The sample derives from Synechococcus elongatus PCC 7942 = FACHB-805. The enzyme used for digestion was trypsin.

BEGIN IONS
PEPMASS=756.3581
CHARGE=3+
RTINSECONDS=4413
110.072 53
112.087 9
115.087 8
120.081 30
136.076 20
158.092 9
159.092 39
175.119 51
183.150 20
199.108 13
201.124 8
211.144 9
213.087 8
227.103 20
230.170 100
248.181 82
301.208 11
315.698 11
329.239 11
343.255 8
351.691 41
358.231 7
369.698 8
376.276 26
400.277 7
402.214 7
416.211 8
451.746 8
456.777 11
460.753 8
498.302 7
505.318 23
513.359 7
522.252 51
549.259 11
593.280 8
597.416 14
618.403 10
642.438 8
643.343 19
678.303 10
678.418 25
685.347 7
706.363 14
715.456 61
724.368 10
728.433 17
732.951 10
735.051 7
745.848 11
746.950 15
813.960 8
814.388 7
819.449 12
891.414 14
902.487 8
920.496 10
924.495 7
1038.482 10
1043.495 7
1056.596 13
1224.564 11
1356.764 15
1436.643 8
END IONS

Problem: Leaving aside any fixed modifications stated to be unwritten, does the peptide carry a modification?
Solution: Yes, this peptide has a TMT 6/10/11-plex tag on the N-terminus.

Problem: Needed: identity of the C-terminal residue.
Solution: Arginine, written R.

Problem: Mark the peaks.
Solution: {"imm R-NH3": 112.087, "imm F": 120.081, "y(1)-NH3+": 158.092, "imm W": 159.092, "y(1)+": 175.119, "cleaved tag": 230.170, "b(4)++": 351.691, "b(5)++": 416.211, "b(7)++": 522.252, "y(4)+": 549.259, "y(5)+": 678.303, "b(4)-NH3+": 685.347, "b(10)++": 745.848, "b(5)-NH3+": 814.388, "y(7)+": 891.414, "y(8)+": 1038.482, "b(7)+": 1043.495, "y(9)+": 1224.564, "y(11)+": 1436.643}

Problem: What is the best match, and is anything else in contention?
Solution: [TMT6plex]-SRNDEPDWFNVEMWGR [99%]
Likely co-fragmented peptide: [TMT6plex]-SEM[Oxidation]LLTMADC[Carbamidomethyl]GVPIEK[TMT6plex]/3 at m/z 756.73, with y(1)+ 376.276, y(2)+ 505.318, b(3)+ 593.280, y(3)+ 618.403, b(4)+ 706.363, y(4)+ 715.456, b(5)+ 819.449, b(6)+ 920.496